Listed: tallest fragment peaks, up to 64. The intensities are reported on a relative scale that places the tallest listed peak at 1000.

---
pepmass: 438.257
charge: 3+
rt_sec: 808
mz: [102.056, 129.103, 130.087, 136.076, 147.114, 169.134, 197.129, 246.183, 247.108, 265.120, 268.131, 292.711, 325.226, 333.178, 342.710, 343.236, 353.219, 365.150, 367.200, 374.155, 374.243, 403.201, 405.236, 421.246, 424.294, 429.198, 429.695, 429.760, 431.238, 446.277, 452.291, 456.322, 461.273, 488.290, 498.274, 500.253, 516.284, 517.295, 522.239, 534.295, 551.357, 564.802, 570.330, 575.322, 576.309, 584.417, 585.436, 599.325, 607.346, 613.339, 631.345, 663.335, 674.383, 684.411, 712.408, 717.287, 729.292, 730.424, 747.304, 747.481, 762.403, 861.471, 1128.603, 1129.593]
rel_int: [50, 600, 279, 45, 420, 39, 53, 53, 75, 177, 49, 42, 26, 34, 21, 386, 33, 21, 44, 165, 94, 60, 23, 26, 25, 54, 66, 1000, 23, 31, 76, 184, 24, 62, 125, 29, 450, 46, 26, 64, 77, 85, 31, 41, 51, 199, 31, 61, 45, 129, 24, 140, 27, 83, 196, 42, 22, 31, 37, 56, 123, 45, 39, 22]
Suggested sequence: VLT(-h2o)GVVVSDKADK
Match confidence: fairly confident, 85%
Runners-up: none in contention
Modified residues: dehydration on T3
Calculated mass: 1311.7398 Da
Intensity explained: 30%
Bond coverage: 8 of 12
Order not fixed by the main ion series: L2-G4, S8-D9, A11-D12
Annotated peaks:
129.103	y1-H2O
130.087	y1-NH3
147.114	y1
325.226	a4
333.178	y3
353.219	b4
405.236	y12(3+)
424.294	a5
431.238	y8(2+)
452.291	b5
461.273	y4
551.357	b6
607.346	y12(2+)
663.335	y6
762.403	y7
861.471	y8

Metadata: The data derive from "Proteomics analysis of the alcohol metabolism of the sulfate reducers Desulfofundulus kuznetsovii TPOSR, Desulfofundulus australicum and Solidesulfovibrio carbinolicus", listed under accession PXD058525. Conditions of this sample: material: cells; genotype: wild type; treatment: electron donor: ethanol; dose: 20 mM; medium: sulfate basal medium with cobalt and vitamin B12; time: mid-exponential phase. Proteins were digested with trypsin. Instrument: Orbitrap Exploris 480, HCD.